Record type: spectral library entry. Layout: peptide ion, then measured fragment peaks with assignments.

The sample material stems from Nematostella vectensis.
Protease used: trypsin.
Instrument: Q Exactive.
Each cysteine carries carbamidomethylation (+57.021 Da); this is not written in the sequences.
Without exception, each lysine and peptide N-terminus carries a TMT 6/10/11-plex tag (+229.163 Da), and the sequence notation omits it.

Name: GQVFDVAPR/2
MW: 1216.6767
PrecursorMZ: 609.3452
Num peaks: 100
100.103 43
101.071 92 imm Q
102.055 62
110.071 439
112.087 160 imm R-NH3
113.071 26
115.087 94
116.070 48
120.081 208 imm F
133.043 47
136.075 340
140.047 27
140.081 102
156.076 121
157.108 33 y_1-H2O
158.092 188 y_1-NH3
158.136 41
171.076 48
171.112 52
175.118 529 y_1
175.156 37
176.159 183
181.097 42
187.107 60
188.159 114
212.139 43
229.166 26
230.170 923 intact tag
245.180 33
248.180 90
255.144 480 y_2-NH3
259.195 46 a_1
263.102 64
272.171 186 y_2
273.211 35
287.191 88 b_1
291.222 50
303.222 35
315.258 37
329.238 34
331.217 108
343.207 65 y_3
343.253 43
345.195 33
358.227 33
361.210 47
376.275 344
386.258 31
388.708 26
415.249 177 b_2
430.285 178
442.276 999 y_4
460.278 26
474.301 42
477.322 27
486.320 45 a_3
487.270 36
489.357 29
490.314 31
505.316 56
514.317 197 b_3
522.274 31
543.369 117
557.305 32 y_5
562.374 33
567.303 54
593.311 50
618.401 38
621.369 58
628.384 64
630.344 101
658.293 27
661.385 114 b_4
663.421 37
675.321 63
678.410 26
692.371 36
704.370 78 y_6
704.430 36
731.482 30
744.385 102
756.440 42
758.428 31
761.468 28
774.396 39
776.412 984 b_5
788.400 37
802.448 33
875.478 211 b_6
887.473 46
903.490 28
907.441 28
931.493 30 y_8
944.501 43
946.519 148 b_7
988.518 161
1042.526 85
1059.553 339
1060.548 786
1199.687 77
Match confidence: 99%

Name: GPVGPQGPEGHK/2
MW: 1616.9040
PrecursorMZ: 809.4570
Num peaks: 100
100.103 21
101.071 15 imm Q
110.071 68 imm H
122.036 15
138.054 54
140.046 314
150.054 28
155.081 17 internal GP
158.136 132
164.046 53
167.092 15
168.065 79
169.133 24
176.159 119
182.057 33
186.075 18
188.159 85
204.086 24
223.035 26
226.117 16 internal PQ
229.166 16
230.169 730 intact tag
248.180 27
259.195 58 a_1
266.077 88
283.139 17 internal GPQ
284.088 61
287.190 260 b_1
289.092 22
307.104 69
313.241 17
325.114 51
351.198 34 internal PVGP
355.192 28
369.209 34
376.274 400 y_1
384.243 49 b_2
427.238 26 y_6++
455.316 281 a_3
482.754 25 y_7-NH3++
483.311 302 b_3
512.337 32 a_4
513.250 46
513.332 137 y_2
531.262 14
539.793 58 y_8++
540.332 336 b_4
570.353 260 y_3
607.825 34
621.822 17 b_11++
630.828 44
637.387 14 b_5
654.410 32
675.304 21
696.339 26
699.394 29 y_4
703.312 23
730.393 30
732.340 15
737.446 76 a_6
760.333 28
765.442 201 b_6
778.446 14
786.453 20
794.465 25 a_7
796.447 191 y_5
822.463 127 b_7
835.459 14 y_6-H2O
853.468 294 y_6
921.452 37
956.453 18
964.500 52 y_7-NH3
978.473 55
981.518 21 y_7
1020.562 39 a_9
1043.548 14
1048.558 153 b_9
1060.576 19 y_8-H2O
1078.578 216 y_8
1085.507 32
1103.522 14
1105.579 97 b_10
1117.592 19 y_9-H2O
1135.601 385 y_9
1174.593 42
1198.651 25
1207.689 33
1214.643 54 a_11
1231.612 18
1234.665 35 y_10
1242.636 118 b_11
1259.663 16
1260.646 78
1303.651 32
1331.719 241 y_11
1388.742 134
1442.758 142
1459.779 158
1460.774 999
1599.892 150
Match confidence: 99%

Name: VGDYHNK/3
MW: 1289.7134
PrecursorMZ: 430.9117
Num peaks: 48
110.071 999 imm H
136.075 153 imm Y
158.135 14
166.060 34
175.118 28
176.159 31
188.159 29
219.146 16
228.112 18
230.169 381 intact tag
248.180 17
252.108 22 internal HN
273.133 39 internal YH-CO
284.102 28
301.128 81 internal YH
301.243 26 a_1
313.242 13
329.237 42 b_1
330.270 14
376.274 180 y_1
386.259 48 b_2
399.211 17
403.285 18
429.301 40
472.307 11 y_2-H2O
473.290 65 a_3
475.342 21
490.317 398 y_2
496.271 11
498.236 15
501.285 696 b_3
567.348 36
610.347 26 y_3-NH3
627.375 179 y_3
636.353 71 a_4
664.348 179 b_4
703.433 13
704.432 25
755.401 20
773.413 34 y_4-NH3
790.439 38 y_4
801.408 27 b_5
817.481 30
915.448 12 b_6
977.557 21
1062.653 14
1133.589 17
1134.688 119
Match confidence: 99%

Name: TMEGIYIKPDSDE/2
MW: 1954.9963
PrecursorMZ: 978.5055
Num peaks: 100
100.103 38
104.053 19 imm M
110.071 62
115.087 16
120.081 26
133.043 35
136.075 57 imm Y
138.054 44
140.047 290
150.055 28
158.136 69
164.046 32
168.065 59
175.119 49
176.159 217
182.057 27
185.091 18
186.075 40
188.159 103
204.086 22
213.086 42
230.169 999 intact tag
248.180 94
266.078 50
284.089 23
287.190 54
289.094 46
300.118 24 internal PDS
303.222 80 a_1
307.104 94
313.205 16
313.242 40
318.111 16 internal MEG
325.115 61
331.217 215 b_1
334.175 23 internal GIY
337.183 21
343.252 25
351.198 31
355.193 97
369.209 50
376.274 53
386.260 46
415.145 17 internal PDSD
434.260 47 a_2
462.257 103 b_2
471.349 36
499.343 27
544.292 38
562.196 77 y_5
563.303 66 a_3
570.344 41 internal KPD
591.299 195 b_3
634.411 38 internal YIK
648.320 189 b_4
683.428 17 internal IKPD
697.906 188 b_8++
698.408 402
733.408 98 a_5
755.451 16
761.405 206 b_5
762.333 22
772.400 19
795.444 24
803.946 111 b_10++
804.448 508
804.515 49
846.489 26
896.470 46 b_12-NH3++
904.975 20 b_12++
905.478 230
914.483 86
919.454 109 y_6
924.468 199 b_6
933.558 24
956.984 43
969.998 91
974.485 20
1017.597 19
1032.534 29 y_7
1036.563 19
1037.549 131 b_7
1048.549 17
1054.576 36
1064.591 19
1165.645 25
1195.600 64 y_8
1210.691 17
1219.656 17
1236.678 34
1237.680 115
1366.703 42
1366.809 75
1449.759 31
1495.754 17
1626.766 23
1652.822 32
1727.828 26
1781.845 38
1798.881 92
Match confidence: 99%

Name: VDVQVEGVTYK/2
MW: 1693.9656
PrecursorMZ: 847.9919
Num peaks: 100
101.071 37 imm Q
102.055 61 imm E
110.071 256
114.128 39
115.087 47
120.080 64
122.036 55
133.043 142
136.075 109 imm Y
138.054 116
140.047 999
144.065 33
150.054 134
158.136 48
164.047 219
167.081 36
168.065 398
173.128 29
175.119 96
176.159 185
182.057 144
186.075 45
188.159 76
199.107 26
201.123 38
204.086 62
212.102 25
215.139 31
230.169 914 intact tag
248.180 106
255.145 26
266.078 102
272.171 34
273.212 27
284.088 42
289.094 142
301.205 45
301.243 158 a_1
307.104 349
325.115 222
329.237 162 b_1
331.218 32
333.692 29
337.183 51
343.162 26 internal DVQ
343.254 30
351.199 79
355.193 319
369.209 197
372.281 24
376.275 293 y_1
390.255 24
391.205 58
429.264 51
444.264 480 b_2
469.158 26
480.313 26
511.778 24
515.340 34 a_3
531.262 113
539.337 137 y_2
543.333 123 b_3
544.292 232
554.279 36
640.383 188 y_3
643.395 47 a_4
671.390 287 b_4
700.877 27
716.329 86
742.466 29 a_5
757.422 25
770.459 112 b_5
781.400 50
796.474 177 y_5
819.358 43
832.370 28
837.357 49
894.485 24
899.499 120 b_6
925.515 159 y_6
929.426 26
956.520 126 b_7
1024.584 116 y_7
1025.493 129
1026.476 74
1027.595 35 a_8
1055.590 107 b_8
1105.491 34
1135.621 45 y_8-NH3
1152.641 101 y_8
1156.635 47 b_9
1251.713 120 y_9
1263.692 25
1366.739 83 y_10
1465.806 58
1519.823 33
1536.848 135
1537.843 297
1630.885 38
1676.959 66
Match confidence: 99%